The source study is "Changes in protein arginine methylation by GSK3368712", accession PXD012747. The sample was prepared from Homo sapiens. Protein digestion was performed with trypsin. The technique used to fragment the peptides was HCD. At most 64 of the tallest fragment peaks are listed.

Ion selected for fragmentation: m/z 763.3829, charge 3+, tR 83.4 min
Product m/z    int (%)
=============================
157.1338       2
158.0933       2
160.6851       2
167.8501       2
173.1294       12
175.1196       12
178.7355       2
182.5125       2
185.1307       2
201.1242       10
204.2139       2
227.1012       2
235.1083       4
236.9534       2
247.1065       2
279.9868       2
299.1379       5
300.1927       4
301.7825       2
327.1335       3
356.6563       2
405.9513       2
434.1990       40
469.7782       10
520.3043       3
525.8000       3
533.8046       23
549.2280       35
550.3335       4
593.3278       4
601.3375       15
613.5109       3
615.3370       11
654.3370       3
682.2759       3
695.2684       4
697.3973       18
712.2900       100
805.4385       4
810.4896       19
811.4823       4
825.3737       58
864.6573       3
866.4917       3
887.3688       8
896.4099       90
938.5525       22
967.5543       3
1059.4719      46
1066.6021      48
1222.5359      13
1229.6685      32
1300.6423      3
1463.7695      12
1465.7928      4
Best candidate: SLVLHFLQQYYAIYDSGDR
Confidence: firm, 99%
Modified residues: none; Chemical formula: C106H154N26O31; Calculated monoisotopic mass: 2287.1273 Da; Explained intensity: 87%; Bonds covered: 14 of 18; Protein's organism: Homo sapiens; Neutral mass: 2287.127 Da; Residues the ladder does not order: S1-L2, L4-H5, S16-D18
Peak assignments:
- 712.2900: y6
- 896.4099: y8
- 825.3737: y7
- 1066.6021: b9
- 1059.4719: y9
- 434.1990: y4
- 549.2280: y5
- 1229.6685: b10
- 533.8046: b9++
- 938.5525: b8
- 810.4896: b7
- 697.3973: b6
- 1222.5359: y10
- 175.1196: y1
- 173.1294: a2
- 1463.7695: b12
- 615.3370: b10++
- 469.7782: b8++
- 201.1242: b2
- 299.1379: int. YY-CO
- 550.3335: b5
- 235.1083: int. YA
- 695.2684: y6-NH3
- 300.1927: b3
- 327.1335: int. YY
- 158.0933: y1-NH3